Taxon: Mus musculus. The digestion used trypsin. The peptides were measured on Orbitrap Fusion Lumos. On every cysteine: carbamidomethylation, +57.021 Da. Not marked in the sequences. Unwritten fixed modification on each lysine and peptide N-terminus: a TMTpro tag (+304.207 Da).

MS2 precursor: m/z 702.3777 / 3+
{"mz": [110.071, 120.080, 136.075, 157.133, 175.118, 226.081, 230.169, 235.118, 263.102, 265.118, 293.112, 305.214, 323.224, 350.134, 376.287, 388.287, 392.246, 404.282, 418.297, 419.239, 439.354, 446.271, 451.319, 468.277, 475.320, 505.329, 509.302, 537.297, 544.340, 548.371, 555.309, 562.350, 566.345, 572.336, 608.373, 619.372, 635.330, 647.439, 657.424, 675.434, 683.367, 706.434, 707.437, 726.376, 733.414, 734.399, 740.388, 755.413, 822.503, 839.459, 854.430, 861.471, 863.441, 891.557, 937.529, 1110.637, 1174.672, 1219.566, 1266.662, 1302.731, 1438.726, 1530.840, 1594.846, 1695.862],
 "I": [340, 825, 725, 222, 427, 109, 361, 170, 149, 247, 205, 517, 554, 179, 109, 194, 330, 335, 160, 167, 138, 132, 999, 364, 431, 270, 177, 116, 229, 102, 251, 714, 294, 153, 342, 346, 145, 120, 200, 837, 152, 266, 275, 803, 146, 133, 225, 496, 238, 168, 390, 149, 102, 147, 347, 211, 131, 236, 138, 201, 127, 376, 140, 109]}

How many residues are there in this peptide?
The peptide has 13 residues.

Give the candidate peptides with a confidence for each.
VASLFDSNQICDK, 0.99

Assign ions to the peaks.
imm F 120.080
whole tag 305.214
FDS internal 350.134
a1 376.287
b1 404.282
y1 451.319
b2 475.320
b3-H2O 544.340
b3 562.350
y2 566.345
a4 647.439
b4-H2O 657.424
b4 675.434
y3 726.376
b5 822.503
y4 839.459
b6 937.529
b9 1266.662

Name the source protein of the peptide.
EPM2A-interacting protein 1 (Epm2aip1, Q8VEH5), residues 548 to 560.

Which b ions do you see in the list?
b1, b2, b3, b4, b5, b6 and b9.